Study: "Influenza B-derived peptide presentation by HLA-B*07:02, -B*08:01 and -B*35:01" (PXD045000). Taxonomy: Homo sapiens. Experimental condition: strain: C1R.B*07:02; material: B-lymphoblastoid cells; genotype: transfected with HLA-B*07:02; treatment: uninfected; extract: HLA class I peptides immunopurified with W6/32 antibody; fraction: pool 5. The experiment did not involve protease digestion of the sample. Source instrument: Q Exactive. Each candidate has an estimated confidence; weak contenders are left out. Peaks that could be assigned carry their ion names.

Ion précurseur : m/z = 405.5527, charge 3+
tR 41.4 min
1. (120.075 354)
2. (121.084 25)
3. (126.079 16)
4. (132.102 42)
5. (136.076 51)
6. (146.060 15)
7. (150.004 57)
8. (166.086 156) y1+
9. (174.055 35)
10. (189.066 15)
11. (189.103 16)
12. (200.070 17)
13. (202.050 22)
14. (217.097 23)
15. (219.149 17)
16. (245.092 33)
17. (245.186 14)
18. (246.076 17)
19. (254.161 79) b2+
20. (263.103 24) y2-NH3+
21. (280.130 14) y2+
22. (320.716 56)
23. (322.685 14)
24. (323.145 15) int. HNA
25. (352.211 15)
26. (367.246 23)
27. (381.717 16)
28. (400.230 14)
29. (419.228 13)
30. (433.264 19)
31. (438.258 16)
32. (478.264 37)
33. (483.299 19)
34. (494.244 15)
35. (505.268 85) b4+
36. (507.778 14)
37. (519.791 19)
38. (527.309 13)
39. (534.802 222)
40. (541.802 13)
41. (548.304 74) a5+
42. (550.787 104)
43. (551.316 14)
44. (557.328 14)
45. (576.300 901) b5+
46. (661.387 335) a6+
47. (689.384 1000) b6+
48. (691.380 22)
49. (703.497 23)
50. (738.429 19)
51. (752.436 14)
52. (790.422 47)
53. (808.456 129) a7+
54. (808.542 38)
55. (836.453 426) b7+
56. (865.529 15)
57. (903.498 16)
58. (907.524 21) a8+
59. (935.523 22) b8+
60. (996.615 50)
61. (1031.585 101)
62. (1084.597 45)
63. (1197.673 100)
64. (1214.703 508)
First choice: RPHNAIFVNF (99%)
Monoisotopic mass: 1213.6356 Da
Backbone bonds with an ion: 7 of 9
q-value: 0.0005
Organism: Homo sapiens
Order not shown by the fragments: R1-P2, H3-N4